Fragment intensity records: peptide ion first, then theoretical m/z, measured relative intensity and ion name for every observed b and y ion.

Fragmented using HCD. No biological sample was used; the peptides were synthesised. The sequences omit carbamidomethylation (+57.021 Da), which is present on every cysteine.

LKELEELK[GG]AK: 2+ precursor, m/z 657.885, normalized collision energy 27
147.113 9 = y1
218.150 8 = y2
242.186 28 = b2
371.229 23 = b3
460.288 12 = y3
484.313 6 = b4
573.372 7 = y4
601.343 43 = y9^2+
613.356 4 = b5
702.414 15 = y5
742.398 3 = b6
831.457 33 = y6
855.482 5 = b7
944.541 37 = y7
1073.584 100 = y8
1097.620 8 = b8
1168.657 6 = b9
1201.679 3 = y9

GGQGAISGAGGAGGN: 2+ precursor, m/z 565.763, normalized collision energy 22
115.050 1 = b2
133.061 28 = y1
190.082 14 = y2
243.109 9 = b3
247.104 19 = y3
300.130 8 = b4
318.141 6 = y4
371.167 31 = b5
375.162 9 = y5
432.184 36 = y6
484.251 45 = b6
503.221 8 = y7
560.242 36 = y8
571.283 17 = b7
628.305 5 = b8
647.274 100 = y9
699.342 17 = b9
756.363 5 = b10
760.358 32 = y10
813.385 5 = b11
831.396 4 = y11
884.422 16 = b12
888.417 7 = y12
941.444 9 = b13
998.465 15 = b14

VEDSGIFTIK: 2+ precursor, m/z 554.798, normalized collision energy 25
147.113 3 = y1
229.118 60 = b2
260.197 2 = y2
344.145 10 = b3
361.245 4 = y3
431.177 3 = b4
488.199 1 = b5
505.264 2 = y9^2+
508.313 10 = y4
601.283 1 = b6
621.397 3 = y5
678.419 10 = y6
765.451 17 = y7
880.477 100 = y8
1009.520 25 = y9

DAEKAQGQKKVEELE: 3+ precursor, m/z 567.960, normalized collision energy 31
148.060 100 = y1
187.071 32 = b2
261.145 34 = y2
316.114 9 = b3
322.156 1 = b6^2+
350.667 1 = b7^2+
390.187 1 = y3
414.696 1 = b8^2+
444.209 3 = b4
515.246 7 = b5
530.288 7 = y9^2+
542.791 7 = b10^2+
592.325 10 = b11^2+
594.317 2 = y10^2+
629.836 11 = y11^2+
643.305 9 = b6
656.846 17 = b12^2+
693.883 18 = y12^2+
700.326 3 = b7
721.368 69 = b13^2+
746.393 5 = y6
758.404 24 = y13^2+
777.910 50 = b14^2+
793.923 2 = y14^2+
828.385 3 = b8
874.488 3 = y7
956.480 3 = b9
1059.568 1 = y9

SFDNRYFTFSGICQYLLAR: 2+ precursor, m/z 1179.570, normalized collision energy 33
175.119 12 = y1
246.156 1 = y2
359.240 2 = y3
472.324 1 = y4
620.279 4 = b5
718.336 1 = b12^2+
923.477 2 = y7
930.410 2 = b7
1005.007 100 = y16^2+
1031.458 2 = b8
1062.520 2 = y17^2+
1093.582 5 = y9
1265.559 2 = b10
1327.683 5 = y11
1428.730 2 = y12
1575.799 2 = y13
1738.862 2 = y14

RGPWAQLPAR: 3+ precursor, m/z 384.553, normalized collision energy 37
172.108 15 = y3^2+
175.119 100 = y1
214.130 25 = b2
246.156 19 = y2
249.135 3 = b4^2+
311.183 10 = b3
343.209 97 = y3
456.293 34 = y4
497.262 47 = b4
568.299 42 = b5
584.352 15 = y5
655.389 2 = y6
696.358 26 = b6

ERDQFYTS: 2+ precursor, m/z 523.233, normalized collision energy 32
106.050 16 = y1
207.098 39 = y2
265.122 14 = b4^2+
286.151 4 = b2
401.178 11 = b3
470.712 10 = b7^2+
529.237 38 = b4
676.305 100 = b5
839.368 63 = b6
940.416 11 = b7

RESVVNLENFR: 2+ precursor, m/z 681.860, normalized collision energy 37
175.119 100 = y1
286.151 16 = b2
322.187 21 = y2
343.185 5 = b6^2+
373.183 11 = b3
399.727 5 = b7^2+
436.230 63 = y3
472.251 32 = b4
565.273 16 = y4
571.320 47 = b5
678.357 21 = y5
685.363 95 = b6
792.400 37 = y6
798.447 32 = b7
891.468 37 = y7
927.489 53 = b8
990.537 21 = y8
1041.532 37 = b9
1077.569 58 = y9
1188.601 16 = b10
1206.611 47 = y10

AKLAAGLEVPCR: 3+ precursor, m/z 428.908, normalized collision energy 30
175.119 10 = y1
200.139 2 = b2
216.605 24 = y3^2+
266.139 2 = y4^2+
313.223 2 = b3
335.150 7 = y2
384.261 2 = b4
432.202 100 = y3
455.298 2 = b5
512.319 13 = b6
531.271 19 = y4
625.403 12 = b7
660.313 14 = y5
754.446 21 = b8

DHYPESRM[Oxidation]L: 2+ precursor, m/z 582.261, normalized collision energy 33
253.093 100 = b2
374.687 2 = y6^2+
416.156 39 = b3
443.196 1 = b7^2+
522.270 6 = y4
524.748 1 = y8^2+
651.313 2 = y5
748.366 56 = y6
911.429 19 = y7

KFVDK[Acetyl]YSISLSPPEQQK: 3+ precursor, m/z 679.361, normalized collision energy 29
147.113 6 = y1
315.166 1 = y5^2+
363.693 52 = y6^2+
375.239 2 = b3
407.209 3 = y7^2+
455.737 6 = b7^2+
490.266 2 = b4
555.795 11 = b9^2+
629.325 29 = y5
655.853 3 = b11^2+
660.372 12 = b5
726.378 100 = y6
813.410 41 = y7
823.435 15 = b6
910.467 17 = b7
926.494 8 = y8
1013.526 14 = y9
1023.551 14 = b8
1110.583 14 = b9
1223.667 3 = b10
1310.699 6 = b11

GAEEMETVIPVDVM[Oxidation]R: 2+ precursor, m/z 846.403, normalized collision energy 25
129.066 2 = b2
175.119 3 = y1
258.108 4 = b3
387.151 7 = b4
421.223 3 = y3
518.192 6 = b5
536.250 3 = y4
647.234 7 = b6
732.371 100 = y6
748.282 7 = b7
845.455 51 = y7
847.350 16 = b8
944.523 16 = y8
960.434 13 = b9
1045.571 17 = y9
1174.614 13 = y10
1305.654 7 = y11

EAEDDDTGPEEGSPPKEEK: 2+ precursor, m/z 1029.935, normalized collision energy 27
147.113 5 = y1
201.087 5 = b2
276.155 15 = y2
330.130 4 = b3
405.198 11 = y3
445.157 4 = b4
533.293 3 = y4
560.183 7 = b5
613.799 2 = y11^2+
630.346 10 = y5
642.309 3 = y12^2+
675.210 16 = b6
692.833 18 = y13^2+
727.398 100 = y6
750.347 17 = y14^2+
776.258 13 = b7
807.860 29 = y15^2+
814.430 12 = y7
833.280 11 = b8
865.374 23 = y16^2+
871.452 37 = y8
929.895 20 = y17^2+
956.882 3 = b18^2+
965.413 13 = y18^2+
1000.495 16 = y9
1059.375 10 = b10
1188.417 12 = b11
1226.590 28 = y11
1245.439 5 = b12
1283.611 39 = y12
1332.471 16 = b13
1384.659 30 = y13
1499.686 11 = y14
1614.713 4 = y15
1729.740 6 = y16
1783.714 7 = b17
1912.757 2 = b18

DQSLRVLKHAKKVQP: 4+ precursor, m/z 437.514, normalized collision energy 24
116.071 23 = y1
244.093 10 = b2
335.716 2 = y6^2+
404.245 7 = y7^2+
435.282 1 = y11^3+
468.293 2 = y8^2+
472.977 6 = y12^3+
501.988 100 = y13^3+
544.662 19 = b14^3+
574.369 2 = y10^2+
670.425 2 = y6